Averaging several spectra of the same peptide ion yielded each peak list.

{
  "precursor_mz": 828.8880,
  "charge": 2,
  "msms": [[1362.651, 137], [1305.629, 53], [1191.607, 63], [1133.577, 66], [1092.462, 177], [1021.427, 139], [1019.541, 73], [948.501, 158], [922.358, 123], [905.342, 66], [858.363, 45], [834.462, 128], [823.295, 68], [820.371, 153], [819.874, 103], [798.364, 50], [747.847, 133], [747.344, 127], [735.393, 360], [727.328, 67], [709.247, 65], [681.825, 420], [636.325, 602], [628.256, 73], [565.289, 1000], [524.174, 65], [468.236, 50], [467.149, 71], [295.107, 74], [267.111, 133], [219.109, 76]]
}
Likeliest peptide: YMGN[+0.9840]GGGANVVAPGYTK
Match confidence: 99%
PTMs: deamidation on N4
Chemical formula: C72H109N19O24S
Calculated monoisotopic mass: 1655.7614 Da
Bond coverage: 12 of 16
Assigned peaks:
a2	267.111
b2	295.107
b4	467.149
y4	468.236
b5	524.174
y5	565.289
y6	636.325
y15++	681.825
b8	709.247
y7	735.393
y16++	747.344
y16++ isotope	747.847
p-H2O++	819.874
p-H2O++ isotope	820.371
b9	823.295
y8	834.462
b10	922.358
y9	948.501
y10	1019.541
b11	1021.427
b12	1092.462
y12	1133.577
y14	1305.629
y15	1362.651

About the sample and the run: The sample is from Zea mays. The method of fragmentation was CID.